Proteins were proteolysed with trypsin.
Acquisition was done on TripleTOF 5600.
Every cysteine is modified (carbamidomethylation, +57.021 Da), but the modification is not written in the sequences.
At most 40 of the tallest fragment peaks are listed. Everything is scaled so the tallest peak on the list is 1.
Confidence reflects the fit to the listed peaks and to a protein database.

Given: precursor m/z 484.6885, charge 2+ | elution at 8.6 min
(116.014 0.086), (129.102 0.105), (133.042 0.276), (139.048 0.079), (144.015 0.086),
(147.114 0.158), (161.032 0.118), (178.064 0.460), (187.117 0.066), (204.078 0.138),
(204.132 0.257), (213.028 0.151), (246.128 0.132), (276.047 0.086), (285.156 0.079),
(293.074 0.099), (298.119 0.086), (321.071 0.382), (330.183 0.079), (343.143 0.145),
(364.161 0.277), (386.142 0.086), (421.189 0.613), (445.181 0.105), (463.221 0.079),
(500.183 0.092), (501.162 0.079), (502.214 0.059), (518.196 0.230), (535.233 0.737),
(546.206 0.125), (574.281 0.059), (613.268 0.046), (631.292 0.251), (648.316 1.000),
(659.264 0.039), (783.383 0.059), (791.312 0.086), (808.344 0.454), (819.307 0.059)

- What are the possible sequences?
  CCLNGCGK [0.99]

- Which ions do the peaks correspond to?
    648.316 y6
  535.233 y5
  421.189 y4
  808.344 y7
  321.071 b2
  364.161 y3
  133.042 a1
  204.132 y2
  631.292 y6-NH3
  518.196 y5-NH3
  147.114 y1
  129.102 y1-H2O
  293.074 a2
  791.312 y7-NH3
  285.156 LNG internal

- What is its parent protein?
  WAP four-disulfide core domain protein 2 (WFDC2, Q28631), residues 108 to 115.

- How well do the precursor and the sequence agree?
  Error -5.1 ppm vs. calculated m/z 484.6910.

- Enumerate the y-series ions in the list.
  y1, y2, y3, y4, y5, y6 and y7.

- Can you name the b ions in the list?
  b2.